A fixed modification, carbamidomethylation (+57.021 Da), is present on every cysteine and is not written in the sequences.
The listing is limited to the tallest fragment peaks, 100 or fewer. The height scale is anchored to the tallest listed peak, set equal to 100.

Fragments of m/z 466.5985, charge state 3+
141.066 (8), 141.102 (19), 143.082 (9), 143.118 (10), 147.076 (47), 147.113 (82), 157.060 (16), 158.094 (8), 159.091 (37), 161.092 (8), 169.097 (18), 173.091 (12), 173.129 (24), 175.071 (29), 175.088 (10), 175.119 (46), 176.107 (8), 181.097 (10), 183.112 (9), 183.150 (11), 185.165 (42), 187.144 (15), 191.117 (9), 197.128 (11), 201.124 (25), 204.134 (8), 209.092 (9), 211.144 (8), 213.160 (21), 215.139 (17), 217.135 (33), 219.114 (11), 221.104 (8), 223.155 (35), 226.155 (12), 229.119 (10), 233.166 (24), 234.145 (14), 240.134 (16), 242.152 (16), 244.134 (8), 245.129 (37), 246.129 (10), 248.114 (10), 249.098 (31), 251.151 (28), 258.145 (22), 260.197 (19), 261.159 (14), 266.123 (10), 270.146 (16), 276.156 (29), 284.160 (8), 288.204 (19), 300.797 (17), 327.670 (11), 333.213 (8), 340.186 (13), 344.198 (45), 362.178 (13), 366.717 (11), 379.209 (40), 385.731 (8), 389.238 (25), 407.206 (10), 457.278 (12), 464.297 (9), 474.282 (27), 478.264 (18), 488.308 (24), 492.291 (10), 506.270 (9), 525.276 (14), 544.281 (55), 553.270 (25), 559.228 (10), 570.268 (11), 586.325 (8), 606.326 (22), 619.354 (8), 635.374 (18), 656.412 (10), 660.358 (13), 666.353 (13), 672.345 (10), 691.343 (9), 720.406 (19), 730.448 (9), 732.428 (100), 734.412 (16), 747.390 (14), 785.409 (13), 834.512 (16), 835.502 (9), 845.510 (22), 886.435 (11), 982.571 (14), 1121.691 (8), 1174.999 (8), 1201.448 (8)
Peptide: SSIQHIPFVIEK
Match probability: 0.99
Calculated mass: 1396.7715 Da
Precursor error: +1.6 ppm
Share of listed intensity explained: 34%
Backbone bonds with an ion: 9 of 11
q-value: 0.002
From protein: 2-hydroxyacyl-CoA lyase 1 (Hacl1, Q8CHM7)
Position in protein: 145-156
Cleavage: one end was not made by the enzyme
Order taken from the database: I3-Q4
Peak labels:
mz,ion
732.428,y6
147.113,y1
147.076,a2
344.198,int PFV
379.209,int IQH
276.156,y2
175.071,b2
389.238,y3
553.270,b5
488.308,y4
845.510,y7
258.145,y2-H2O
635.374,y5
157.060,b2-H2O
270.146,b3-H2O
525.276,a5
982.571,y8
666.353,b6
457.278,int IPFV
366.717,y6++
492.291,int IQHI
586.325,int PFVIE

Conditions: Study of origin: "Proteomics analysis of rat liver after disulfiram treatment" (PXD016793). The sample analysed here came from Rattus norvegicus. Conditions of this sample: strain: Sprague-Dawley; material: liver; treatment: disulfiram; dose: 100 mg/kg body weight; medium: standard diet; time: 12 weeks. Peptides were produced with trypsin as the protease. Run on Q Exactive, fragmented with HCD.